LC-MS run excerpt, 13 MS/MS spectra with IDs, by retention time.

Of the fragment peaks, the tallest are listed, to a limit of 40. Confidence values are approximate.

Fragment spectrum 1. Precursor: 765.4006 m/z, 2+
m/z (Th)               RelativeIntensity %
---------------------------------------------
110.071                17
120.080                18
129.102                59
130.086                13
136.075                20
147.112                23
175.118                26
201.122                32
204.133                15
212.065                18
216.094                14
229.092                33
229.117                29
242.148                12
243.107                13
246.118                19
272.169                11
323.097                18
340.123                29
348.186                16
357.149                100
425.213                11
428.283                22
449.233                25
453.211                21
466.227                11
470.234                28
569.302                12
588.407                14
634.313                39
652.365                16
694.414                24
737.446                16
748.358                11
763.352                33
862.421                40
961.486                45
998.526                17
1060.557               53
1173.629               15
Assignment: NNQIVVVEGQTGSGK
Est. probability: 99%
Elemental formula: C63H108N20O24
Mass error: +1.4 ppm
Observed mass: 1528.787 Da
Fragment assignments: 129.102 = y1-H2O | 130.086 = y1-NH3 | 147.112 = y1 | 201.122 = internal VE-CO | 204.133 = y2 | 212.065 = b2-NH3 | 229.092 = b2 | 229.117 = internal VE | 242.148 = internal QI | 243.107 = internal NQ | 340.123 = b3-NH3 | 348.186 = y4 | 357.149 = b3 | 449.233 = y5 | 453.211 = b4-NH3 | 470.234 = b4 | 569.302 = b5 | 634.313 = y7 | 763.352 = y8 | 862.421 = y9 | 961.486 = y10 | 1060.557 = y11 | 1173.629 = y12

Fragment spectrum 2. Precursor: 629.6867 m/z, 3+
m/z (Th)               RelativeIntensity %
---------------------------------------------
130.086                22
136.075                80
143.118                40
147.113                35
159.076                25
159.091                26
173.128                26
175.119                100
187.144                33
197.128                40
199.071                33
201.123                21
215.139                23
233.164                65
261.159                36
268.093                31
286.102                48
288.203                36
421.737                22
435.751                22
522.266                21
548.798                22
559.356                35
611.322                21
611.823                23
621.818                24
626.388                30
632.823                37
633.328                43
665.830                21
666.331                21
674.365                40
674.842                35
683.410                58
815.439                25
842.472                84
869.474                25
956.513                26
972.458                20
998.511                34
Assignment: QGKPLPPNVNPADAVTIR
Est. probability: 90%
Elemental formula: C83H139N25O25
Mass error: +0.5 ppm
Observed mass: 1886.038 Da
Fragment assignments: 175.119 = y1 | 288.203 = y2 | 421.737 = y8^2 | 522.266 = internal PPNVN | 559.356 = y5 | 815.439 = b8-NH3 | 842.472 = y8 | 956.513 = y9

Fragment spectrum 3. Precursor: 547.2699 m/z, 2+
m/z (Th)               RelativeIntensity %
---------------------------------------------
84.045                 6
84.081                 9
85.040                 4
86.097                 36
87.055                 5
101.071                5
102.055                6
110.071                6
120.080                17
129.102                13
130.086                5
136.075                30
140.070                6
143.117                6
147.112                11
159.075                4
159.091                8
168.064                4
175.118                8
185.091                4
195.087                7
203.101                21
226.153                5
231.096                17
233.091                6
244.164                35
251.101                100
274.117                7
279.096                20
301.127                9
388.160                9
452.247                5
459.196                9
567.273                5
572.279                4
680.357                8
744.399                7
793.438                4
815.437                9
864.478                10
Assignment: DYASWNIPK
Est. probability: 99%
Elemental formula: C51H72N12O15
Mass error: +1.1 ppm
Observed mass: 1092.525 Da
Fragment assignments: 84.081 = Imm-K-NH3 | 86.097 = Imm-L/I | 87.055 = Imm-N | 129.102 = y1-H2O | 130.086 = y1-NH3 | 136.075 = Imm-Y | 147.112 = y1 | 159.075 = internal AS | 159.091 = Imm-W | 226.153 = y2-H2O | 244.164 = y2 | 251.101 = a2 | 274.117 = internal SW | 279.096 = b2 | 301.127 = internal WN | 388.160 = internal SWN | 459.196 = internal ASWN | 744.399 = y6 | 815.437 = y7
Probable second peptide in the scan: TEALLDSFAK (2+), giving 231.096 = b2 | 452.247 = y4 | 567.273 = y5 | 680.357 = y6 | 793.438 = y7 | 864.478 = y8

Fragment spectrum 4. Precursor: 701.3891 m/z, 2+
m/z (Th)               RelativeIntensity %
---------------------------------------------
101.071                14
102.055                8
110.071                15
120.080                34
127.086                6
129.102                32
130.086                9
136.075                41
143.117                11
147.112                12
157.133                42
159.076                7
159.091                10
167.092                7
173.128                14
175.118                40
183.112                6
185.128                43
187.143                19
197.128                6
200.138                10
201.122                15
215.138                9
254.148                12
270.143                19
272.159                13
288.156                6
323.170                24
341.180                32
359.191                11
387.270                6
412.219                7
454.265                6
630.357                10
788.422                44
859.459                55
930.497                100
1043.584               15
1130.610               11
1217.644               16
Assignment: ALSSIAASANELVR
Est. probability: 99%
Elemental formula: C59H104N18O21
Mass error: +0.9 ppm
Observed mass: 1400.764 Da
Fragment assignments: 102.055 = Imm-E | 157.133 = a2 | 159.076 = internal AS | 173.128 = internal LS-CO | 175.118 = y1 | 183.112 = internal LS-H2O | 185.128 = b2 | 201.122 = internal LS | 254.148 = b3-H2O | 270.143 = internal LSS-H2O | 272.159 = b3 | 288.156 = internal LSS | 341.180 = b4-H2O | 359.191 = b4 | 387.270 = y3 | 454.265 = b5-H2O | 630.357 = y5 | 788.422 = y7 | 859.459 = y8 | 930.497 = y9 | 1043.584 = y10 | 1130.610 = y11 | 1217.644 = y12

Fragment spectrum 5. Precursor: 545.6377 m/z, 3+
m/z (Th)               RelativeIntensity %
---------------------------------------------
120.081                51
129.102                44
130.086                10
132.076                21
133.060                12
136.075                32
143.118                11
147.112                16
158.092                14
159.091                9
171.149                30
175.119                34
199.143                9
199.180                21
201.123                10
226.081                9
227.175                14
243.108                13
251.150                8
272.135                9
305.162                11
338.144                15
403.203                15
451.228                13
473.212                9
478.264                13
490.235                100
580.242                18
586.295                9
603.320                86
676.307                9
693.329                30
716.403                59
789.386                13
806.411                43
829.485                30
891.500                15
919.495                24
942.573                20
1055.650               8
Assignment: NQAEHLLILLSNNR
Est. probability: 99%
Elemental formula: C70H119N23O22
Mass error: +0.8 ppm
Observed mass: 1633.891 Da
Fragment assignments: 158.092 = y1-NH3 | 175.119 = y1 | 199.180 = internal LL-CO | 201.123 = internal LS | 226.081 = b2-NH3 | 227.175 = internal LL | 243.108 = b2 | 251.150 = internal HL | 272.135 = y2-NH3 | 338.144 = internal AEH | 403.203 = y3 | 451.228 = internal AEHL | 473.212 = y4-NH3 | 490.235 = y4 | 580.242 = b5 | 586.295 = y5-NH3 | 603.320 = y5 | 676.307 = b6-NH3 | 693.329 = b6 | 716.403 = y6 | 789.386 = b7-NH3 | 806.411 = b7 | 829.485 = y7 | 891.500 = a8 | 919.495 = b8 | 942.573 = y8 | 1055.650 = y9

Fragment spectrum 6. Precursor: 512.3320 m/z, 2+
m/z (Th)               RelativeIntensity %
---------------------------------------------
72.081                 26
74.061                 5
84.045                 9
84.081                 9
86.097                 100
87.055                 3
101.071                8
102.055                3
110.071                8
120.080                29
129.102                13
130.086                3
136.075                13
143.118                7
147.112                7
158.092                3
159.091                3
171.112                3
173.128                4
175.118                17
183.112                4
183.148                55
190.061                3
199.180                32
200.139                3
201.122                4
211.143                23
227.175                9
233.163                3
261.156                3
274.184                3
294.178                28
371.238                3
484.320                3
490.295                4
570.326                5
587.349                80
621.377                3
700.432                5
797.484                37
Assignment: LLPLPTTLR
Est. probability: 99%
Elemental formula: C48H86N12O12
Mass error: +0.6 ppm
Observed mass: 1022.649 Da
Fragment assignments: 74.061 = Imm-T | 86.097 = Imm-L/I | 158.092 = y1-NH3 | 175.118 = y1 | 183.148 = internal LP-CO | 199.180 = a2 | 211.143 = internal LP | 227.175 = b2 | 294.178 = y5^2 | 371.238 = y3-H2O | 490.295 = y4 | 570.326 = y5-NH3 | 587.349 = y5 | 700.432 = y6 | 797.484 = y7

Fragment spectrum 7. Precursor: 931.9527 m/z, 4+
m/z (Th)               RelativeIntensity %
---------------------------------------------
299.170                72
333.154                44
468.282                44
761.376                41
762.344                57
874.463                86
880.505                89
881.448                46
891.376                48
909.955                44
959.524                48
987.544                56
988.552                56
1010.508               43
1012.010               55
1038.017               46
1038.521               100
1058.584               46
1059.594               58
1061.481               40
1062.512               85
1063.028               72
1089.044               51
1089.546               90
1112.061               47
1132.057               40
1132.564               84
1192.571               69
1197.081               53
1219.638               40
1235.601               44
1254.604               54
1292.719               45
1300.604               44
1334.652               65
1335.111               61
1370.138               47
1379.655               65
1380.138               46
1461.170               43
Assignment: MVRPGYGLLAC[Carbamidomethyl]DESTGTVGTRLESIGLENTEENR
Est. probability: 90%
Elemental formula: C154H254N46O57S2
Mass error: -0.4 ppm
Observed mass: 3723.782 Da
Fragment assignments: 761.376 = b7 | 762.344 = y6 | 874.463 = b8 | 891.376 = y7 | 987.544 = b9 | 988.552 = b9 M+1 | 1038.017 = y19^2 | 1038.521 = y19^2 M+1 | 1058.584 = b10 | 1059.594 = b10 M+1 | 1061.481 = y9 | 1132.057 = y21^2 | 1132.564 = y21^2 M+1

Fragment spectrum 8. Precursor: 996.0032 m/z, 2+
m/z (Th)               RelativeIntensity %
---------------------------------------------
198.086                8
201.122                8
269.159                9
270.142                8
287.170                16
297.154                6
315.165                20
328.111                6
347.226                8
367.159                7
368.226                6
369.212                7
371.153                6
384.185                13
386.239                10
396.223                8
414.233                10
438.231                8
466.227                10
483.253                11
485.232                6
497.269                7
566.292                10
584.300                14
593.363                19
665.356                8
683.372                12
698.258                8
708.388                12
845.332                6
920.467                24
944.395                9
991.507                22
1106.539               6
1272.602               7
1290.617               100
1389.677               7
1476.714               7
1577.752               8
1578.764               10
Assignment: GTGVVTSVPSDAPDDFVSLK
Est. probability: 99%
Elemental formula: C87H139N21O32
Mass error: +1.2 ppm
Observed mass: 1989.992 Da
Fragment assignments: 198.086 = b3-H2O | 201.122 = internal VT | 287.170 = a4 | 297.154 = b4-H2O | 315.165 = b4 | 328.111 = internal PDD | 347.226 = y3 | 371.153 = internal PSDA | 386.239 = a5 | 396.223 = b5-H2O | 414.233 = b5 | 497.269 = b6-H2O | 584.300 = b7-H2O | 593.363 = y5 | 683.372 = b8-H2O | 708.388 = y6 | 920.467 = y8 | 991.507 = y9 | 1106.539 = y10 | 1272.602 = y12-H2O | 1290.617 = y12 | 1389.677 = y13 | 1476.714 = y14 | 1577.752 = y15 | 1578.764 = y15 M+1

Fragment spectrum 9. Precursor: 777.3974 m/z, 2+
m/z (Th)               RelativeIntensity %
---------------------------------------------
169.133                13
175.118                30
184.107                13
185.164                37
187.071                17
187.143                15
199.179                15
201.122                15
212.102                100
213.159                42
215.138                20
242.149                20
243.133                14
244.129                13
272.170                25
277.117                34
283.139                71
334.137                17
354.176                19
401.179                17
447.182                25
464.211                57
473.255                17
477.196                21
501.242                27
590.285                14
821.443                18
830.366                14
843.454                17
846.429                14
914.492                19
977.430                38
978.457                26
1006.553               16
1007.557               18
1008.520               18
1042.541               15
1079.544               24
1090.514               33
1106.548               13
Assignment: QAKFEEIAQTLEF
Est. probability: 90%
Elemental formula: C71H108N16O23
Mass error: +1.9 ppm
Observed mass: 1552.780 Da
Fragment assignments: 277.117 = y2-H2O | 821.443 = y7 | 846.429 = b7 | 1079.544 = y9

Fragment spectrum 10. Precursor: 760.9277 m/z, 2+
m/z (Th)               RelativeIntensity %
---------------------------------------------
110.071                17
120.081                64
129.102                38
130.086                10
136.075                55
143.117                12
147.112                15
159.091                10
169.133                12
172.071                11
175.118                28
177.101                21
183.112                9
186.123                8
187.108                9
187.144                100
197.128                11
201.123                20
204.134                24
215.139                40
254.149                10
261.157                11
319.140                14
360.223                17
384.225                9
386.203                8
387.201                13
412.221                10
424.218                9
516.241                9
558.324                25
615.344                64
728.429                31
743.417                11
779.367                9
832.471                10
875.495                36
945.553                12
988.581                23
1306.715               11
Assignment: TLGNFLFLGPTGVGK
Est. probability: 99%
Elemental formula: C72H113N17O19
Mass error: +0.6 ppm
Observed mass: 1519.841 Da
Fragment assignments: 120.081 = Imm-F | 129.102 = y1-H2O | 130.086 = y1-NH3 | 147.112 = y1 | 172.071 = internal GN | 186.123 = y2-H2O | 187.108 = y2-NH3 | 187.144 = a2 | 197.128 = b2-H2O | 204.134 = y2 | 215.139 = b2 | 254.149 = b3-H2O | 261.157 = internal FL | 319.140 = internal GNF | 360.223 = y4 | 386.203 = b4 | 412.221 = internal PTGVG | 516.241 = b5-NH3 | 558.324 = y6 | 615.344 = y7 | 728.429 = y8 | 875.495 = y9 | 988.581 = y10 | 1306.715 = y13

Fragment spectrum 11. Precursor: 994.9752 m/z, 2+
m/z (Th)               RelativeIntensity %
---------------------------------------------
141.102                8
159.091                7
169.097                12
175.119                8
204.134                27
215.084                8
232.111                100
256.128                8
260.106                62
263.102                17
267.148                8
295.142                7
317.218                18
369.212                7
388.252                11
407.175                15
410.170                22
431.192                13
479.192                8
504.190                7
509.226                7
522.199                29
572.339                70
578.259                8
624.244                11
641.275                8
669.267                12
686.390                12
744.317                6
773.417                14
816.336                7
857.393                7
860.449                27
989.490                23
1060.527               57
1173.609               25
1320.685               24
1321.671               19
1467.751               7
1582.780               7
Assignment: C[Carbamidomethyl]VFDFFIAESSNPSALGK
Est. probability: 99%
Elemental formula: C90H133N21O28S
Mass error: +0.4 ppm
Observed mass: 1987.936 Da
Fragment assignments: 204.134 = y2 | 232.111 = a2 | 256.128 = internal PSA | 260.106 = b2 | 263.102 = internal FD | 267.148 = internal FF-CO | 295.142 = internal FF | 317.218 = y3 | 369.212 = internal PSAL | 388.252 = y4 | 407.175 = b3 | 410.170 = internal FDF | 504.190 = b4-H2O | 522.199 = b4 | 572.339 = y6 | 641.275 = a5 | 669.267 = b5 | 686.390 = y7 | 773.417 = y8 | 816.336 = b6 | 860.449 = y9 | 989.490 = y10 | 1060.527 = y11 | 1173.609 = y12 | 1320.685 = y13 | 1467.751 = y14 | 1582.780 = y15

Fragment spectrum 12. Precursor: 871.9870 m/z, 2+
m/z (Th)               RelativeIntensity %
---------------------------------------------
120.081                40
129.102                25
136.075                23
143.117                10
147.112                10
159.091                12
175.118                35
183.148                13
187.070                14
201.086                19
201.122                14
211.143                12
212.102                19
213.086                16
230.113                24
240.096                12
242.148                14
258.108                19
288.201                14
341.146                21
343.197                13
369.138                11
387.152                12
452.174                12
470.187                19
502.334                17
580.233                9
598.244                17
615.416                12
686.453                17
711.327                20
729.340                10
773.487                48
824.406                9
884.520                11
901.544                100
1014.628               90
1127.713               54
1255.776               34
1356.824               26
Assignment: EGAETQLIQSALTLLR
Est. probability: 99%
Elemental formula: C75H131N21O26
Mass error: +1.2 ppm
Observed mass: 1741.959 Da
Fragment assignments: 175.118 = y1 | 187.070 = b2 | 201.086 = internal AE | 230.113 = a3 | 240.096 = b3-H2O | 242.148 = internal QL | 258.108 = b3 | 288.201 = y2 | 343.197 = internal TQL | 369.138 = b4-H2O | 387.152 = b4 | 470.187 = b5-H2O | 502.334 = y4 | 598.244 = b6-H2O | 615.416 = y5 | 686.453 = y6 | 711.327 = b7-H2O | 729.340 = b7 | 773.487 = y7 | 824.406 = b8-H2O | 884.520 = y8-NH3 | 901.544 = y8 | 1014.628 = y9 | 1127.713 = y10 | 1255.776 = y11 | 1356.824 = y12

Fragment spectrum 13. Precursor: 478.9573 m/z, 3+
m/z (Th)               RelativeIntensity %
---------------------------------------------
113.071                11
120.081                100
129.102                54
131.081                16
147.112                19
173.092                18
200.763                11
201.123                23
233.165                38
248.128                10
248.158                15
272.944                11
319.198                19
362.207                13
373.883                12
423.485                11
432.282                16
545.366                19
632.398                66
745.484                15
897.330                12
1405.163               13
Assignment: GTFITAVLSLLATK
Est. probability: 99%
Elemental formula: C67H115N15O19
Mass error: +0.5 ppm
Observed mass: 1433.850 Da
Fragment assignments: 120.081 = Imm-F | 129.102 = y1-H2O | 131.081 = a2 | 147.112 = y1 | 173.092 = internal TA | 201.123 = internal LS | 248.158 = y2 | 319.198 = y3 | 362.207 = internal TFI | 432.282 = y4 | 545.366 = y5 | 632.398 = y6 | 745.484 = y7

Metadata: Source species: Phaeodactylum tricornutum. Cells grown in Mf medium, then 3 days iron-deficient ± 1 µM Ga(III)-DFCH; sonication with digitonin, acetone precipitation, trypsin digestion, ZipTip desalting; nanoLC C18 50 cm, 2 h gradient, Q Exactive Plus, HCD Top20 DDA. Sample details: material: cells. The peptides come from proteins digested with trypsin. Tandem mass spectra were obtained on Q Exactive Plus.